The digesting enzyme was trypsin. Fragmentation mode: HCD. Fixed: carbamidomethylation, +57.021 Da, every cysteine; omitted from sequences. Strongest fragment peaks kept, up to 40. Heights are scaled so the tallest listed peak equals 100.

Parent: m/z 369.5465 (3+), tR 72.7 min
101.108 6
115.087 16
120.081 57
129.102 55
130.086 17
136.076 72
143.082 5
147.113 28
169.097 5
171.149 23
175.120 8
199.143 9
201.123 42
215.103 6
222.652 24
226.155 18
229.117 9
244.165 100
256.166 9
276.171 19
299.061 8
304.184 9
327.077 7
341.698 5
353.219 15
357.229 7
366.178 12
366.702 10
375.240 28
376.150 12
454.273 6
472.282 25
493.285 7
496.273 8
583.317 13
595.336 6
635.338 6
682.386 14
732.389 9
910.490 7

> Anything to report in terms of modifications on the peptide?
None to report.

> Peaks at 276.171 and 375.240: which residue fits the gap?
They sit 99.069 apart, and that matches valine (V) (residue mass 99.068).

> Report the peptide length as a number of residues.
9 residues.

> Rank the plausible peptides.
* FKVPYDIPK | 99%

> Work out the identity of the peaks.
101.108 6 imm K
115.087 16 unassigned
120.081 57 imm F
129.102 55 y1-18
130.086 17 y1-17
136.076 72 imm Y
143.082 5 unassigned
147.113 28 y1
169.097 5 unassigned
171.149 23 unassigned
175.120 8 unassigned
199.143 9 unassigned
201.123 42 DI-28 internal
215.103 6 unassigned
222.652 24 unassigned
226.155 18 y2-18
229.117 9 DI internal
244.165 100 y2
256.166 9 unassigned
276.171 19 b2
299.061 8 unassigned
304.184 9 unassigned
327.077 7 unassigned
341.698 5 unassigned
353.219 15 unassigned
357.229 7 b3-18
366.178 12 unassigned
366.702 10 y6^2+
375.240 28 b3
376.150 12 PYD internal
454.273 6 unassigned
472.282 25 unassigned
493.285 7 unassigned
496.273 8 unassigned
583.317 13 unassigned
595.336 6 unassigned
635.338 6 y5
682.386 14 unassigned
732.389 9 y6
910.490 7 unassigned

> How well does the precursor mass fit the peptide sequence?
A theoretical m/z of 369.5463 puts the error at +0.4 ppm.